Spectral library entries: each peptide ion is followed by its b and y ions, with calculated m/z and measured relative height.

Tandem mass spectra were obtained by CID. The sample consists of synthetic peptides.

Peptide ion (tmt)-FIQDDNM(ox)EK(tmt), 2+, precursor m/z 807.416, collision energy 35
376.276 (17) y(1); 377.239 (33) b(1); 490.323 (17) b(2); 618.381 (17) b(3);
733.408 (100) b(4); 766.397 (100) y(4); 848.435 (83) b(5); 881.424 (33) y(5);
1238.556 (17) b(8)

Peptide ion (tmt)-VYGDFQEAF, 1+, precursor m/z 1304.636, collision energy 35
492.302 (9) b(2); 549.323 (5) b(3); 664.350 (76) b(4); 811.419 (26) b(5);
939.477 (46) b(6); 976.405 (6) y(8); 1068.520 (100) b(7); 1139.557 (92) b(8)

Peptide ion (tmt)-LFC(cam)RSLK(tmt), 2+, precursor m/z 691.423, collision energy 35
343.254 (69) b(1); 366.750 (2) y(4)^2+; 376.276 (100) y(1); 403.731 (8) b(4)^2+;
446.765 (25) y(5)^2+; 489.360 (58) y(2); 490.323 (54) b(2); 503.789 (12) b(6)^2+;
520.300 (29) y(6)^2+; 576.392 (98) y(3); 650.353 (23) b(3); 732.493 (23) y(4);
806.454 (48) b(4); 892.524 (33) y(5); 893.486 (33) b(5); 1006.571 (54) b(6);
1039.592 (92) y(6)

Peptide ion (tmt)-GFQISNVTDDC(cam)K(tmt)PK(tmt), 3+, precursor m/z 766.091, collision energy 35
287.192 (3) b(1); 376.276 (5) y(1); 415.797 (3) y(3)^2+; 434.260 (5) b(2);
473.328 (40) y(2); 495.812 (100) y(4)^2+; 553.326 (61) y(5)^2+; 562.319 (19) b(3);
610.839 (8) y(6)^2+; 661.363 (12) y(7)^2+; 675.403 (14) b(4); 710.897 (6) y(8)^2+;
811.435 (14) y(10)^2+; 830.586 (3) y(3); 867.977 (10) y(11)^2+; 876.478 (11) b(6);
912.472 (31) b(12)^2+; 932.006 (6) y(12)^2+; 960.998 (2) b(13)^2+; 975.546 (11) b(7);
990.617 (6) y(4); 1005.540 (6) y(13)^2+; 1076.594 (3) b(8); 1105.644 (4) y(5);
1191.621 (34) b(9); 1220.671 (3) y(6); 1306.648 (34) b(10); 1321.719 (4) y(7);
1466.678 (4) b(11)

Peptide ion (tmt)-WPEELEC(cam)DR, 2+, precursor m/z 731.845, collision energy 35
416.250 (43) b(1); 450.177 (13) y(3); 524.224 (1) y(8)^2+; 579.219 (2) y(4);
642.345 (12) b(3); 692.303 (16) y(5); 771.387 (15) b(4); 821.346 (12) y(6);
884.472 (7) b(5); 950.388 (3) y(7); 1013.514 (18) b(6); 1047.441 (100) y(8);
1173.545 (3) b(7); 1288.572 (22) b(8)

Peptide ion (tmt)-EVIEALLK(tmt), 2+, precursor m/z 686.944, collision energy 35
359.213 (72) b(1); 376.276 (100) y(1); 458.281 (72) b(2); 489.360 (72) y(2);
571.365 (63) b(3); 602.444 (49) y(3); 700.408 (68) b(4); 771.445 (67) b(5);
802.524 (65) y(5); 884.529 (74) b(6); 915.608 (71) y(6); 997.613 (44) b(7);
1014.676 (50) y(7)

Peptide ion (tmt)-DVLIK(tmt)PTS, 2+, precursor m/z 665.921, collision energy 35
304.150 (2) y(3); 345.197 (19) b(1); 444.266 (15) b(2); 514.349 (100) b(5)^2+;
557.350 (26) b(3); 562.876 (3) b(6)^2+; 613.400 (15) b(7)^2+; 661.408 (2) y(4);
670.434 (9) b(4); 774.492 (12) y(5); 887.576 (13) y(6); 986.645 (9) y(7);
1027.692 (5) b(5)

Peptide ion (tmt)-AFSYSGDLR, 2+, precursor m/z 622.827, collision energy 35
230.629 (2) y(4)^2+; 288.203 (68) y(2); 301.207 (3) b(1); 448.276 (3) b(2);
535.308 (3) b(3); 698.371 (4) b(4); 785.403 (2) b(5); 797.379 (2) y(7);
842.425 (1) b(6); 944.447 (3) y(8); 957.452 (100) b(7); 1070.536 (2) b(8)

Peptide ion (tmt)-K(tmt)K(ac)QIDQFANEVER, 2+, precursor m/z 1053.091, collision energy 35
403.230 (4) y(3); 532.273 (1) y(4); 587.428 (12) b(1); 621.385 (5) b(6)^2+;
646.315 (3) y(5); 694.919 (4) b(7)^2+; 717.353 (5) y(6); 730.437 (6) b(8)^2+;
757.534 (8) b(2); 787.459 (6) b(9)^2+; 851.980 (11) b(10)^2+; 864.421 (7) y(7);
885.592 (15) b(3); 901.514 (7) b(11)^2+; 966.036 (12) b(12)^2+; 992.480 (78) y(8);
998.676 (10) b(4); 1107.506 (10) y(9); 1113.703 (100) b(5); 1220.591 (7) y(10);
1241.762 (7) b(6); 1348.649 (7) y(11); 1388.830 (5) b(7); 1459.867 (4) b(8);
1518.755 (14) y(12); 1573.910 (3) b(9); 1702.953 (5) b(10); 1802.021 (2) b(11);
1931.064 (10) b(12)

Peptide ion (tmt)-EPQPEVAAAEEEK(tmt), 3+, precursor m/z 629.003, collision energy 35
359.213 (7) b(1); 376.276 (89) y(1); 382.205 (4) y(4)^2+; 417.724 (4) y(5)^2+;
453.243 (5) y(6)^2+; 456.266 (4) b(2); 488.761 (5) y(7)^2+; 505.318 (100) y(2);
538.295 (2) y(8)^2+; 584.324 (25) b(3); 602.817 (9) y(9)^2+; 634.361 (20) y(3);
651.343 (4) y(10)^2+; 763.404 (57) y(4); 810.419 (9) b(5); 834.441 (25) y(5);
905.478 (5) y(6); 909.488 (30) b(6); 976.515 (4) y(7); 980.525 (21) b(7);
1051.562 (23) b(8); 1122.599 (18) b(9); 1251.642 (4) b(10)

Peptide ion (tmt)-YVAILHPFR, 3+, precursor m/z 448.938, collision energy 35
175.119 (4) y(1); 210.124 (1) y(3)^2+; 278.653 (14) y(4)^2+; 322.187 (2) y(2);
335.195 (5) y(5)^2+; 391.737 (2) y(6)^2+; 393.234 (1) b(1); 419.240 (100) y(3);
463.787 (15) b(6)^2+; 492.302 (3) b(2); 556.299 (36) y(4); 563.339 (23) b(3);
669.383 (9) y(5); 676.423 (39) b(4); 789.507 (44) b(5)

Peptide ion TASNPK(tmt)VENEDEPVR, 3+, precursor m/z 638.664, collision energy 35
260.124 (3) b(3); 274.187 (2) y(2); 371.240 (21) y(3); 372.680 (5) y(6)^2+;
374.167 (11) b(4); 414.742 (9) b(6)^2+; 429.701 (2) y(7)^2+; 464.277 (26) b(7)^2+;
471.220 (5) b(5); 494.223 (2) y(8)^2+; 500.283 (26) y(4); 528.798 (27) b(8)^2+;
543.757 (3) y(9)^2+; 585.819 (12) b(9)^2+; 615.310 (35) y(5); 650.341 (5) b(10)^2+;
707.854 (15) b(11)^2+; 722.386 (8) y(10)^2+; 744.352 (14) y(6); 770.912 (100) y(11)^2+;
820.902 (3) b(13)^2+; 828.478 (41) b(6); 858.395 (68) y(7); 870.436 (8) b(14)^2+;
871.450 (83) y(13)^2+; 906.968 (2) y(14)^2+; 927.546 (2) b(7); 987.438 (45) y(8);
1086.506 (11) y(9)

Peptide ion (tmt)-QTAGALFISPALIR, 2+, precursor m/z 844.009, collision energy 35
288.203 (1) y(2); 358.229 (49) b(1); 401.287 (3) y(3); 458.784 (4) y(8)^2+;
472.324 (1) y(4); 530.314 (32) b(3); 550.845 (2) y(10)^2+; 569.377 (25) y(5);
587.335 (46) b(4); 614.874 (2) y(12)^2+; 656.409 (43) y(6); 658.372 (76) b(5);
769.493 (32) y(7); 771.456 (78) b(6); 916.561 (65) y(8); 918.525 (81) b(7);
1029.646 (58) y(9); 1031.609 (64) b(8); 1100.683 (34) y(10); 1118.641 (45) b(9);
1157.704 (89) y(11); 1228.741 (56) y(12); 1286.731 (11) b(11); 1329.789 (100) y(13);
1399.815 (10) b(12); 1512.899 (16) b(13)